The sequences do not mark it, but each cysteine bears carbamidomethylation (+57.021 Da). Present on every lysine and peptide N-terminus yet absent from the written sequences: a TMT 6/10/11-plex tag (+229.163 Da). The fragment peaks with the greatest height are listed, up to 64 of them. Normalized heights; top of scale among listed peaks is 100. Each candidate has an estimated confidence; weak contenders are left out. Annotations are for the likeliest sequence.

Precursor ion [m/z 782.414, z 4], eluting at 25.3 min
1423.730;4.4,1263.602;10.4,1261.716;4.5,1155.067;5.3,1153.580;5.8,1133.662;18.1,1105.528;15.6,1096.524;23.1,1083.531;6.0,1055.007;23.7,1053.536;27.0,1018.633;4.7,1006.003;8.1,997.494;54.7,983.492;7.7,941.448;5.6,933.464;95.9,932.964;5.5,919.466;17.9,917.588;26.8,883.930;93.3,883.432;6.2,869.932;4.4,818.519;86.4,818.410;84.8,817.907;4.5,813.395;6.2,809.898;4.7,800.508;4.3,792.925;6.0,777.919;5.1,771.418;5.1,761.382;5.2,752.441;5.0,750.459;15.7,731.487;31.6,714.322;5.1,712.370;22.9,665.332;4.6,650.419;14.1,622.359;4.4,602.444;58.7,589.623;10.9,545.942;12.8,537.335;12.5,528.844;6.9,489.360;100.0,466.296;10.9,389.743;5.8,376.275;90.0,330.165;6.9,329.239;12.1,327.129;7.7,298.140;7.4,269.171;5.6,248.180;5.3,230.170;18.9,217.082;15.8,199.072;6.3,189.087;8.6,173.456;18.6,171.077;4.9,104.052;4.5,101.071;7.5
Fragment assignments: 376.28 = y1 +K | 489.36 = y2 +I | 602.44 = y3 +L | 731.49 = y4 +E | 818.52 = y5 +S | 917.59 = y6 +V | 1018.63 = y7 +T | 1133.66 = y8 +N(+0.98) | 1261.72 = y9 +Q | 329.24 = b1 +V | 466.30 = b2 +H | 537.34 = b3 +A | 269.17 = b3^2 | 650.42 = b4 +I | 389.74 = b5^2 +Q | 1053.54 = b7 +CD | 1423.73 = b10 +VRD | 712.37 = b10^2 | 818.41 = b12^2 +PD | 545.94 = b12^3 | 883.93 = b13^2 +M | 589.62 = b13^3 | 933.46 = b14^2 +V | 997.49 = b15^2 +Q | 665.33 = b15^3 | 1055.01 = b16^2 +N(+0.98) | 1105.53 = b17^2 +T | 1155.07 = b18^2 +V | 800.51 = y5-H2O | 622.36 = y9-H2O^2 | 809.90 = b12-NH3^2 | 1096.52 = b17-H2O^2 | 777.92 = prec-H2O^4 | 189.09 = int(N(+0.98)T-CO) | 199.07 = int(N(+0.98)T-H2O) | 217.08 = int(N(+0.98)T) | 330.17 = int(SEL) | 101.07 = imm Q | 104.05 = imm M | 230.17 = cleaved tag
Call: VHAIQCDVRDPDMVQN(+0.98)TVSELIK (prob. 99%)
Mods: deamidation on N16
Formula: C128[13C]8H226N34[15N]2O43S2
Backbone bonds with an ion: 18 of 22
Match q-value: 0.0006
Source protein: 2,4-dienoyl-CoA reductase [(3E)-enoyl-CoA-producing], mitochondrial (DECR1, Q16698)
Location: 111-133
Residues whose order the peaks leave open: C6-D7, V8-D10, P11-D12

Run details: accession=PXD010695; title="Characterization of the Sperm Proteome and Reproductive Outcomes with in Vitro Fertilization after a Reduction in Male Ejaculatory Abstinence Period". The material is from Homo sapiens. Recorded for this sample: material: sperm from semen; clinical group: normal. The proteins were cleaved with trypsin. Peptides were fragmented with HCD and the spectra were recorded on Orbitrap Fusion.